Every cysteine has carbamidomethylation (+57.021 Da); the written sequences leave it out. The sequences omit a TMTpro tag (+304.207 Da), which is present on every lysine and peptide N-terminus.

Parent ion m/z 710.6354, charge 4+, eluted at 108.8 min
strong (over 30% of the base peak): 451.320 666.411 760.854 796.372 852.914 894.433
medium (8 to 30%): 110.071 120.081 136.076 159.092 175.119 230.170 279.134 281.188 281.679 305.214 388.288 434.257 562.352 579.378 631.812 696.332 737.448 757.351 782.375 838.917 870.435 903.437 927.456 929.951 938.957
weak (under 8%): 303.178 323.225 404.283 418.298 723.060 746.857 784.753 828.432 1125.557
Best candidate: EYCLGPTHEEAITALIASQK
P(correct): 99%
Alternative assignments: none
Modifications: only the fixed ones | Calculated monoisotopic mass: 2838.5083 Da | Explained intensity: 79% | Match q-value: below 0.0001 | Source protein: Probable proline--tRNA ligase, mitochondrial (PARS2, Q7L3T8)
Fragment assignments:
  110.07 Imm-H
  136.08 Imm-Y
  281.68 y2-NH3 2+
  305.21 whole tag
  434.26 b1
  451.32 y1
  562.35 y2-NH3
  579.38 y2
  631.81 b8 2+
  666.41 y3
  696.33 b9 2+
  737.45 y4
  757.35 b3
  760.85 b10 2+
  796.37 b11 2+
  852.91 b12 2+
  870.44 b4
  894.43 b13-H2O 2+
  903.44 b13 2+
  927.46 b5
  929.95 b14-H2O 2+
  938.96 b14 2+
  1125.56 b7

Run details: Material from Homo sapiens was analysed. The sample was digested using trypsin. Data were collected with HCD fragmentation on Orbitrap Exploris 480.